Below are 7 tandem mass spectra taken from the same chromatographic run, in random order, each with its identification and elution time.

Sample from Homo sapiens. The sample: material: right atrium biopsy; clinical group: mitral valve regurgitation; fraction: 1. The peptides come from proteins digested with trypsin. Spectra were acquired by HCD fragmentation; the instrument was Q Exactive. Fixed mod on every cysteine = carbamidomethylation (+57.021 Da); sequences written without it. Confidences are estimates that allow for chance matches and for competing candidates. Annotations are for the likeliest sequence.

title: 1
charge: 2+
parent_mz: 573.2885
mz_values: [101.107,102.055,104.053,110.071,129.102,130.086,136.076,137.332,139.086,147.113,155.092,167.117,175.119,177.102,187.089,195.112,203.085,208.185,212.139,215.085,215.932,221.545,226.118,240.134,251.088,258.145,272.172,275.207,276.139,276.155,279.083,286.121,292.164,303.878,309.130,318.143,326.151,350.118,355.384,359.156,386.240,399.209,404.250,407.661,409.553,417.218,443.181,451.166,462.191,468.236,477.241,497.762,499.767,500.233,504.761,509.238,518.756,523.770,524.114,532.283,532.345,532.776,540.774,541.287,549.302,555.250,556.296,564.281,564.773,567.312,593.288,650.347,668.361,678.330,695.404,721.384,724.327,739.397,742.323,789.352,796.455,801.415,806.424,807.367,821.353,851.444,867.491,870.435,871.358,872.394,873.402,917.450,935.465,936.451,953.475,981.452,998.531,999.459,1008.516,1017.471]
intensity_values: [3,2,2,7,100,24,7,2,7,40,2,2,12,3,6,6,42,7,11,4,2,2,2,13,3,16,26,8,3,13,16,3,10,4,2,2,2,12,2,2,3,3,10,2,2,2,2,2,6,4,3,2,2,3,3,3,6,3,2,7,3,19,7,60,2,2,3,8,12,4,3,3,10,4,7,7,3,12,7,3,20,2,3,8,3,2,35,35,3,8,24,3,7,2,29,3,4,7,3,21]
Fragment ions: 147.113 [y1 +K]; 276.155 [y2 +E]; 404.250 [y3 +K]; 567.312 [y4 +Y]; 668.361 [y5 +T]; 739.397 [y6 +A]; 1017.471 [y8 +M[+15.9949]M]; 509.238 [y8 2+]; 276.139 [b2 +KM[+15.9949]]; 742.323 [b6]; 999.459 [b8 +KE]; 500.233 [b8 2+]; 129.102 [y1-H2O]; 130.086 [y1-NH3]; 258.145 [y2-H2O]; 386.240 [y3-H2O]; 549.302 [y4-H2O]; 650.347 [y5-H2O]; 721.384 [y6-H2O]; 953.475 [y8-CH4SO]; 477.241 [y8-CH4SO 2+]; 212.139 [b2-CH4SO]; 678.330 [b6-CH4SO]; 806.424 [b7-CH4SO]; 935.465 [b8-CH4SO]; 981.452 [b8-H2O]; 101.107 [a1]; 541.287 [parent-CH4SO 2+]; 564.281 [parent-H2O 2+]; 564.773 [parent-NH3 2+]; 350.118 [M[+15.9949]MA internal]; 451.166 [M[+15.9949]MAT internal]; 102.055 [imm. E]; 104.053 [imm. M]; 136.076 [imm. Y]
Peptide: KM[+15.9949]MATYKEK, 85%; or something else, 15%
tR = 5.8 min

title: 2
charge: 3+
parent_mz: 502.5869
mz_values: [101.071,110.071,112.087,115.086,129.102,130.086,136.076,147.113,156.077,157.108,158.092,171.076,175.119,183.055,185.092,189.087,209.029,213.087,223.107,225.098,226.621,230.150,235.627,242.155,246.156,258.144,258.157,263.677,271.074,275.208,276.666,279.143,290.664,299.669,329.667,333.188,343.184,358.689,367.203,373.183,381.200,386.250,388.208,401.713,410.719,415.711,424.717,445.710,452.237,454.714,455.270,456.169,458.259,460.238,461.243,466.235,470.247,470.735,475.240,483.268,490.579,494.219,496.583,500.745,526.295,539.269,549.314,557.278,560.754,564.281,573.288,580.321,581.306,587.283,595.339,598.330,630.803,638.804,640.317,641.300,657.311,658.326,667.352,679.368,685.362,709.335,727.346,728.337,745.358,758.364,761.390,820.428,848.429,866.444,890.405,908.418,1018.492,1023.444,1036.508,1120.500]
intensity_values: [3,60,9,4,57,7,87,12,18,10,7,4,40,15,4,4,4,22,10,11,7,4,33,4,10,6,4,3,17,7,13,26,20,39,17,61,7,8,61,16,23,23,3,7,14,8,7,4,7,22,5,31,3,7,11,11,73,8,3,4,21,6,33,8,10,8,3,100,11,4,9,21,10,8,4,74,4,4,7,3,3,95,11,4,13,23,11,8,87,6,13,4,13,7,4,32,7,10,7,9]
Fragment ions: 175.119 [y1 +R]; 246.156 [y2 +A]; 333.188 [y3 +S]; 470.247 [y4 +H]; 235.627 [y4 2+]; 557.278 [y5 +S]; 279.143 [y5 2+]; 658.326 [y6 +T]; 329.667 [y6 2+]; 745.358 [y7 +S]; 373.183 [y7 2+]; 908.418 [y8 +Y]; 454.714 [y8 2+]; 1023.444 [y9 +D]; 1120.500 [y10 +P]; 560.754 [y10 2+]; 258.157 [b2 +RT]; 386.250 [b3 +K]; 242.155 [b4 2+ +P]; 598.330 [b5 +D]; 299.669 [b5 2+]; 761.390 [b6 +Y]; 381.200 [b6 2+]; 848.429 [b7 +S]; 424.717 [b7 2+]; 475.240 [b8 2+ +T]; 1036.508 [b9 +S]; 587.283 [b10 2+ +H]; 630.803 [b11 2+ +S]; 157.108 [y1-H2O]; 158.092 [y1-NH3]; 452.237 [y4-H2O]; 226.621 [y4-H2O 2+]; 539.269 [y5-H2O]; 640.317 [y6-H2O]; 641.300 [y6-NH3]; 727.346 [y7-H2O]; 728.337 [y7-NH3]; 890.405 [y8-H2O]; 445.710 [y8-H2O 2+]; 580.321 [b5-H2O]; 581.306 [b5-NH3]; 290.664 [b5-H2O 2+]; 415.711 [b7-H2O 2+]; 466.235 [b8-H2O 2+]; 1018.492 [b9-H2O]; 657.311 [b12-H2O 2+]; 820.428 [a7]; 496.583 [parent-H2O 3+]; 171.076 [ST-H2O internal]; 185.092 [PD-CO internal]; 189.087 [ST internal]; 213.087 [PD internal]; 225.098 [SH internal]; 230.150 [TK internal]; 110.071 [imm. H]; 112.087 [imm. R-NH3]; 136.076 [imm. Y]
Peptide: RTKPDYSTSHSAR, 99%
tR = 5.9 min

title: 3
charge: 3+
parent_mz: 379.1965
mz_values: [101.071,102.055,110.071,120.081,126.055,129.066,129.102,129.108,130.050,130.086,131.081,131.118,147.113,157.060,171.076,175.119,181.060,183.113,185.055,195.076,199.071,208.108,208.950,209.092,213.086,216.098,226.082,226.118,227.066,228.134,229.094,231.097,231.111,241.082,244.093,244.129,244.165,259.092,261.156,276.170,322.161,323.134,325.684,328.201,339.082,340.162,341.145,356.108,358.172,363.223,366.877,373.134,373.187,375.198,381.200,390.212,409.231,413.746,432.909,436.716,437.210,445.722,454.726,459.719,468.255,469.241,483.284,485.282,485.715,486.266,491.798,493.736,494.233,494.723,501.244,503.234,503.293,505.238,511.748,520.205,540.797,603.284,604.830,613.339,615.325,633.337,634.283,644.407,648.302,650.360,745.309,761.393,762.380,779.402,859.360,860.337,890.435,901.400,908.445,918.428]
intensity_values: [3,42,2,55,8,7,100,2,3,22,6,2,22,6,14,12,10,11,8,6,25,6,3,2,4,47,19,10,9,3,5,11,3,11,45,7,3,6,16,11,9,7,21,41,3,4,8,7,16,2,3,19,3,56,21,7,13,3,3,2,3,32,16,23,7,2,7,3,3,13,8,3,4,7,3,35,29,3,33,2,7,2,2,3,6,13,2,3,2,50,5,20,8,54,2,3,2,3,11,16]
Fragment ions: 147.113 [y1 +K]; 261.156 [y2 +N]; 131.081 [y2 2+]; 375.198 [y3 +N]; 503.293 [y4 +K]; 650.360 [y5 +F]; 325.684 [y5 2+]; 779.402 [y6 +E]; 908.445 [y7 +E]; 454.726 [y7 2+]; 511.748 [y8 2+ +N]; 228.134 [b2 +IN]; 129.102 [y1-H2O]; 130.086 [y1-NH3]; 244.129 [y2-NH3]; 358.172 [y3-NH3]; 485.282 [y4-H2O]; 486.266 [y4-NH3]; 633.337 [y5-NH3]; 762.380 [y6-NH3]; 890.435 [y7-H2O]; 445.722 [y7-H2O 2+]; 503.234 [y8-NH3 2+]; 216.098 [NE-CO internal]; 226.082 [NE-H2O internal]; 229.094 [NN internal]; 231.097 [EE-CO internal]; 241.082 [EE-H2O internal]; 244.093 [NE internal]; 259.092 [EE internal]; 276.170 [FK internal]; 373.134 [NEE internal]; 390.212 [FKN internal]; 520.205 [NEEF internal]; 102.055 [imm. E]; 120.081 [imm. F]
Peptide: INEEFKNNK, 99%
tR = 9.9 min

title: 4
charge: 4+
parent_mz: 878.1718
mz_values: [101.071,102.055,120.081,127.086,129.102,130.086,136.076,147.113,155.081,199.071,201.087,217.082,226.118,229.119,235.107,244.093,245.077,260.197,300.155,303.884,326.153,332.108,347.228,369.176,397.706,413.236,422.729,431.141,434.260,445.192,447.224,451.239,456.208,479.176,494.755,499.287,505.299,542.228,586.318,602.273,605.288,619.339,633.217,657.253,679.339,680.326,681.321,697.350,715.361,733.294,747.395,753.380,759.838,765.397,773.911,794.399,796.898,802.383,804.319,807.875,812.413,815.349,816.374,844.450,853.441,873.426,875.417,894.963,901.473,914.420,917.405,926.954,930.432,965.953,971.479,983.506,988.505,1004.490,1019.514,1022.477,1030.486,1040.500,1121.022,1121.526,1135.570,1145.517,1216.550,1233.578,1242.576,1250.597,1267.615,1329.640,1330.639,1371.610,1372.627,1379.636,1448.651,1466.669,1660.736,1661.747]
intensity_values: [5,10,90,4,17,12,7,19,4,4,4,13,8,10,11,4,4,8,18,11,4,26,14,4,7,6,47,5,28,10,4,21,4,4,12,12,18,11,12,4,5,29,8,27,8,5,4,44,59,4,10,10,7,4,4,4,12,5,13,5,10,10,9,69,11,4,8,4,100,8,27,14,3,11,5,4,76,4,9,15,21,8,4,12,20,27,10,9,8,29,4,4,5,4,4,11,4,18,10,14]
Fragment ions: 147.113 [y1 +K]; 260.197 [y2 +L]; 347.228 [y3 +S]; 434.260 [y4 +S]; 505.299 [y5 +A]; 619.339 [y6 +N]; 747.395 [y7 +Q]; 844.450 [y8 +P]; 422.729 [y8 2+]; 901.473 [y9 +G]; 451.239 [y9 2+]; 988.505 [y10 +S]; 494.755 [y10 2+]; 1135.570 [y11 +F]; 1250.597 [y12 +D]; 1379.636 [y13 +E]; 1466.669 [y14 +S]; 217.082 [b2 +ES]; 602.273 [b5 +KEQ]; 715.361 [b6 +L]; 812.413 [b7 +P]; 1040.500 [b9 +PM]; 1371.610 [b12 +SED]; 759.838 [b13 2+ +F]; 816.374 [b14 2+ +L]; 930.432 [b16 2+ +LD]; 965.953 [b17 2+ +A]; 129.102 [y1-H2O]; 130.086 [y1-NH3]; 971.479 [y10-NH3]; 1233.578 [y12-NH3]; 681.321 [y13-H2O 2+]; 1448.651 [y14-H2O]; 199.071 [b2-H2O]; 456.208 [b4-H2O]; 697.350 [b6-H2O]; 794.399 [b7-H2O]; 397.706 [b7-H2O 2+]; 807.875 [b14-NH3 2+]; 1121.526 [b20-H2O 2+]; 102.055 [a1]; 127.086 [GP-CO internal]; 155.081 [GP internal]; 226.118 [PQ internal]; 229.119 [LD internal]; 235.107 [FS internal]; 245.077 [ED internal]; 300.155 [LDA internal]; 326.153 [PPM internal]; 332.108 [SED internal]; 413.236 [LLDA internal]; 445.192 [LSED internal]; 479.176 [SEDF internal]; 499.287 [KEQL internal]; 542.228 [PPMSE internal]; 657.253 [PPMSED internal]; 101.071 [imm. Q]; 120.081 [imm. F]
Peptide: ESKEQLPPMSEDFLLDALSEDFSGPQNASSLK, 99%
tR = 57.3 min

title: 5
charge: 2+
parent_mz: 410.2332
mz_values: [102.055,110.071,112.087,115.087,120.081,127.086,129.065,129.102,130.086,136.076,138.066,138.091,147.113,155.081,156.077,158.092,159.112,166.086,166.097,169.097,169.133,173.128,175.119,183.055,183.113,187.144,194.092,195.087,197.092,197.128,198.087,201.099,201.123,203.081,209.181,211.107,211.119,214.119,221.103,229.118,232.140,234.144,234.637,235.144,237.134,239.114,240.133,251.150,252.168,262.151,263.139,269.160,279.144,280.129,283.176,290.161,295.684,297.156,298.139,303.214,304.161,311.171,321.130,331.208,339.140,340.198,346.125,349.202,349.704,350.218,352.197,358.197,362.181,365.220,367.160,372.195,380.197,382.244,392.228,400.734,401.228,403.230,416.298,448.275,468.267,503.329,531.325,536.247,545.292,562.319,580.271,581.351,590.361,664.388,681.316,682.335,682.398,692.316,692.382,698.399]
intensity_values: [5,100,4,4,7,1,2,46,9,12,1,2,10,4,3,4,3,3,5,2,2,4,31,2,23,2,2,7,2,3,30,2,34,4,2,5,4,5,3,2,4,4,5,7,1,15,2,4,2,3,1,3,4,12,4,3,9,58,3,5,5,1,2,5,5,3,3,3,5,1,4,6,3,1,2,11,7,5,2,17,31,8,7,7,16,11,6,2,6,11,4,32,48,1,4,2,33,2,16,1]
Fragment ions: 175.119 [y1 +R]; 232.140 [y2 +G]; 331.208 [y3 +V]; 468.267 [y4 +H]; 234.637 [y4 2+]; 581.351 [y5 +L]; 682.398 [y6 +T]; 239.114 [b2 +HT]; 352.197 [b3 +L]; 158.092 [y1-NH3]; 664.388 [y6-H2O]; 221.103 [b2-H2O]; 211.119 [a2]; 401.228 [parent-H2O 2+]; 350.218 [LHV internal]; 110.071 [imm. H]; 112.087 [imm. R-NH3]
Peptide: HTLHVGR, 99%
tR = 6.6 min

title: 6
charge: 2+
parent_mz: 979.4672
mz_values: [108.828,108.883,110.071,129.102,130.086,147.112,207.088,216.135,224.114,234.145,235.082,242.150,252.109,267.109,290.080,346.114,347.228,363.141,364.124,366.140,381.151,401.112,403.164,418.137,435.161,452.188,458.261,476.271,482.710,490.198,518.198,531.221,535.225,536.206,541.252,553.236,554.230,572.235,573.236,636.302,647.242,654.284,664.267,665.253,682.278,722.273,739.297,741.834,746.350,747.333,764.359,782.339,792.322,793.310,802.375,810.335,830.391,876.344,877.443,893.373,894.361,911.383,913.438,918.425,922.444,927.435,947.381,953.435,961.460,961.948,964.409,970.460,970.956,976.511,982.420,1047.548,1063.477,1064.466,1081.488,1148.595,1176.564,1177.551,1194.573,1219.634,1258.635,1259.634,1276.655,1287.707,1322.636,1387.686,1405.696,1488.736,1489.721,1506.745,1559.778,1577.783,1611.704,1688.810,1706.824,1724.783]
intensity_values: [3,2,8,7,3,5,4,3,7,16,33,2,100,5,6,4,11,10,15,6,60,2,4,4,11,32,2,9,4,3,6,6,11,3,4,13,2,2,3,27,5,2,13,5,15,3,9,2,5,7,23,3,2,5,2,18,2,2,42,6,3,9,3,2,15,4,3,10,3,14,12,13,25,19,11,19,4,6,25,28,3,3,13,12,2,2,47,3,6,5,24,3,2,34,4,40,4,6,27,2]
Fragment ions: 147.112 [y1 +K]; 234.145 [y2 +S]; 347.228 [y3 +L]; 476.271 [y4 +E]; 636.302 [y5 +C]; 764.359 [y6 +Q]; 877.443 [y7 +L]; 976.511 [y8 +V]; 1047.548 [y9 +A]; 1148.595 [y10 +T]; 1219.634 [y11 +A]; 1276.655 [y12 +G]; 1405.696 [y13 +E]; 1506.745 [y14 +T]; 1577.783 [y15 +A]; 1706.824 [y16 +E]; 922.444 [y17 2+ +H]; 252.109 [b2 +NH]; 381.151 [b3 +E]; 452.188 [b4 +A]; 553.236 [b5 +T]; 682.278 [b6 +E]; 739.297 [b7 +G]; 810.335 [b8 +A]; 911.383 [b9 +T]; 982.420 [b10 +A]; 1081.488 [b11 +V]; 541.252 [b11 2+]; 1194.573 [b12 +L]; 1322.636 [b13 +Q]; 741.834 [b14 2+ +C]; 1611.704 [b15 +E]; 1724.783 [b16 +L]; 129.102 [y1-H2O]; 130.086 [y1-NH3]; 216.135 [y2-H2O]; 458.261 [y4-H2O]; 746.350 [y6-H2O]; 747.333 [y6-NH3]; 1258.635 [y12-H2O]; 1259.634 [y12-NH3]; 1387.686 [y13-H2O]; 1488.736 [y14-H2O]; 1489.721 [y14-NH3]; 1559.778 [y15-H2O]; 1688.810 [y16-H2O]; 913.438 [y17-H2O 2+]; 235.082 [b2-NH3]; 363.141 [b3-H2O]; 364.124 [b3-NH3]; 435.161 [b4-NH3]; 535.225 [b5-H2O]; 536.206 [b5-NH3]; 664.267 [b6-H2O]; 665.253 [b6-NH3]; 722.273 [b7-NH3]; 792.322 [b8-H2O]; 793.310 [b8-NH3]; 893.373 [b9-H2O]; 894.361 [b9-NH3]; 964.409 [b10-H2O]; 482.710 [b10-H2O 2+]; 1063.477 [b11-H2O]; 1064.466 [b11-NH3]; 1176.564 [b12-H2O]; 1177.551 [b12-NH3]; 224.114 [a2]; 654.284 [a6]; 782.339 [a8]; 970.460 [parent-H2O 2+]; 970.956 [parent-NH3 2+]; 242.150 [LQ internal]; 267.109 [HE internal]; 290.080 [CE internal]; 403.164 [CEL internal]; 418.137 [QCE internal]; 490.198 [CELS internal]; 531.221 [LQCE internal]; 110.071 [imm. H]
Peptide: NHEATEGATAVLQCELSK, 99%
tR = 37.7 min

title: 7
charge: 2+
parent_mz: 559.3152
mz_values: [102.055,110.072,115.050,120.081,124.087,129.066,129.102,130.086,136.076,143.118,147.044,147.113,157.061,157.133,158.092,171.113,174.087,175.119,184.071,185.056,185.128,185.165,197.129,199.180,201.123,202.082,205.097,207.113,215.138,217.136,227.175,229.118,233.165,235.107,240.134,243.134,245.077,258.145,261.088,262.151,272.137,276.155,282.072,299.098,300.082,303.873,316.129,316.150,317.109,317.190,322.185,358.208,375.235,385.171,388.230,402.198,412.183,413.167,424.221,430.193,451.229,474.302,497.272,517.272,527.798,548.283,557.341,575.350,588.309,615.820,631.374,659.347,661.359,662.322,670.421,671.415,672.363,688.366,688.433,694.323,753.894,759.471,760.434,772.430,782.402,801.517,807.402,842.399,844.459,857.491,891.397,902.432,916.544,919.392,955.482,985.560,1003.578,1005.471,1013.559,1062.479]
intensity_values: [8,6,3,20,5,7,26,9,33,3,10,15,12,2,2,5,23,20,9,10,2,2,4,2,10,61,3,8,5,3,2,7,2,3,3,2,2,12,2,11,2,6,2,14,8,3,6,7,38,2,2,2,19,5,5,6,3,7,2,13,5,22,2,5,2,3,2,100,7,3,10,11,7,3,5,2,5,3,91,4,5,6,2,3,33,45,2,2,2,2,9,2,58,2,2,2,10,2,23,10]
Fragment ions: 175.119 [y1 +R]; 262.151 [y2 +S]; 375.235 [y3 +L]; 474.302 [y4 +V]; 575.350 [y5 +T]; 688.433 [y6 +L]; 801.517 [y7 +L]; 916.544 [y8 +D]; 1003.578 [y9 +S]; 202.082 [b2 +NS]; 317.109 [b3 +D]; 430.193 [b4 +L]; 158.092 [y1-NH3]; 358.208 [y3-NH3]; 557.341 [y5-H2O]; 670.421 [y6-H2O]; 985.560 [y9-H2O]; 184.071 [b2-H2O]; 185.056 [b2-NH3]; 299.098 [b3-H2O]; 300.082 [b3-NH3]; 412.183 [b4-H2O]; 413.167 [b4-NH3]; 174.087 [a2]; 402.198 [a4]; 197.129 [LT-H2O internal]; 199.180 [LL-CO internal]; 201.123 [TV internal]; 215.138 [LT internal]; 227.175 [LL internal]; 229.118 [DL internal]; 316.150 [SDL internal]
Peptide: NSDLLTVLSR, 99%
tR = 48.5 min